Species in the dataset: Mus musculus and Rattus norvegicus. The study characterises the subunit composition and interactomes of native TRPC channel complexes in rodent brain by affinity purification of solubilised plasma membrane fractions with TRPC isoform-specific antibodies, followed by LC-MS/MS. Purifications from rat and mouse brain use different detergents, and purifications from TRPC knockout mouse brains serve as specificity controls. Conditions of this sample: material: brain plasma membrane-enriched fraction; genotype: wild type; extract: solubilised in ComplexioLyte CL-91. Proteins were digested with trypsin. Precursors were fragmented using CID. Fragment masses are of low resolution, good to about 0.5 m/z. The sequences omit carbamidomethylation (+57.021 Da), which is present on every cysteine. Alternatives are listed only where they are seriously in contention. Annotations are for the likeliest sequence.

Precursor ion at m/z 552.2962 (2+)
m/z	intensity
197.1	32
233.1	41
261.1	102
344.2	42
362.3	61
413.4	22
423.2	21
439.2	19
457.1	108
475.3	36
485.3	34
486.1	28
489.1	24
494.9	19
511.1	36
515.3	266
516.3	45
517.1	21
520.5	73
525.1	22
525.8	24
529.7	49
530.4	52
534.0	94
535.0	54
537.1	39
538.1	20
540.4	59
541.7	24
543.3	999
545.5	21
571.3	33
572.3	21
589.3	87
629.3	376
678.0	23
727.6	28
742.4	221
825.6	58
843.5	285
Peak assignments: 515.3 -> y4 | 629.3 -> y5 +N | 742.4 -> y6 +I | 843.5 -> y7 +T | 261.1 -> b2 +M[Oxidation]L | 362.3 -> b3 +T | 475.3 -> b4 +I | 589.3 -> b5 +N | 344.2 -> b3-H2O | 457.1 -> b4-H2O | 571.3 -> b5-H2O | 233.1 -> a2 | 543.3 -> precursor-H2O²⁺ | 516.3 -> y4 isotope
Peptide candidates: {"M[Oxidation]LTINPSK[Formyl]R": "85%", "M[Oxidation]LTINPS[Formyl]KR": "5%"}
Modified residues: oxidation on M1 and formylation on K8
Elemental formula: C46H82N14O15S
Error: -2.4 ppm
Matched intensity: 75%
Observed mass: 1102.578 Da